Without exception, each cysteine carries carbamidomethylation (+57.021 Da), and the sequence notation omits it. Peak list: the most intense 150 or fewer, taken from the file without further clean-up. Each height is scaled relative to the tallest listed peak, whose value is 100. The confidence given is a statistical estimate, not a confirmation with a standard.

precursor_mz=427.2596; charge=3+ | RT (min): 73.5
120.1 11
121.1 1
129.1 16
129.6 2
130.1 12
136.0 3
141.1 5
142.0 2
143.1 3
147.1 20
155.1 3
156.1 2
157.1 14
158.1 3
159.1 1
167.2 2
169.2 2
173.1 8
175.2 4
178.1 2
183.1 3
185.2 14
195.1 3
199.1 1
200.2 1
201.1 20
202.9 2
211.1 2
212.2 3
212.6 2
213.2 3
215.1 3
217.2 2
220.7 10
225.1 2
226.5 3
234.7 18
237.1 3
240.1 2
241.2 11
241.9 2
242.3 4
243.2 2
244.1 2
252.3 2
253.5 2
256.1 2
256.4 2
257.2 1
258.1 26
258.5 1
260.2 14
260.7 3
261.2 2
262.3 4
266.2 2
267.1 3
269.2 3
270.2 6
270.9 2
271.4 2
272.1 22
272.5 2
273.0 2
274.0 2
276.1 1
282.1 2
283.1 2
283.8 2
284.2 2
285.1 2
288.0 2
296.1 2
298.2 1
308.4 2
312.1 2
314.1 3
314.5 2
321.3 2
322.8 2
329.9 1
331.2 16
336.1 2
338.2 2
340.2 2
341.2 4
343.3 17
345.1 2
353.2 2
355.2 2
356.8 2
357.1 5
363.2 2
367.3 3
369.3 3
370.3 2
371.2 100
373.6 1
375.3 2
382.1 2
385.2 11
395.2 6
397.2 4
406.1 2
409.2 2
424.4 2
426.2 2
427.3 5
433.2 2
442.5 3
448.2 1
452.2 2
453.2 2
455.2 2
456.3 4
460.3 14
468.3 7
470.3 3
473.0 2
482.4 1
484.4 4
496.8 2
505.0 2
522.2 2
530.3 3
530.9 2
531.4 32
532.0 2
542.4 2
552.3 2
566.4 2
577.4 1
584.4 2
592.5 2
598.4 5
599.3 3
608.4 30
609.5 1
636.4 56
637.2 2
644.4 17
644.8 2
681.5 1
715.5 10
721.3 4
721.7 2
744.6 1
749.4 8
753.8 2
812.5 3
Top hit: TRIPPALAEALK, very high, 99%
Elemental formula: C58H102N16O16; Precursor error: -7.0 ppm; Backbone bonds with an ion: 10 of 11; Source protein: Adenosylhomocysteinase (AB1Y20_002064, A0AB34J6W0); Taxon: Prymnesium parvum; Residues whose order the peaks leave open: T1-R2
Explained peaks: 129.1: y1-18 | 147.1: y1 | 234.7: b4^2 | 240.1: b2-18 | 241.2: b2-17 | 258.1: b2 | 260.2: y2 | 331.2: y3 | 343.3: a3 | 353.2: b3-18 | 371.2: b3 | 460.3: y4 | 468.3: b4 | 531.4: y5 | 636.4: b6 | 637.2: b6+i | 644.4: y6 | 715.5: y7 | 749.4: b7 | 812.5: y8

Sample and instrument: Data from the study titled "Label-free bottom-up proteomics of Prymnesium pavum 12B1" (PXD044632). Sample species: Prymnesium parvum. Sample details: strain: 12B1; material: lyophilized cell pellet; extract: tryptic peptides (urea/SDS lysate). For digestion, trypsin was used. The fragmentation method was HCD, and the measurements were made on Orbitrap Fusion. Expect fragment mass errors of up to 0.5 m/z.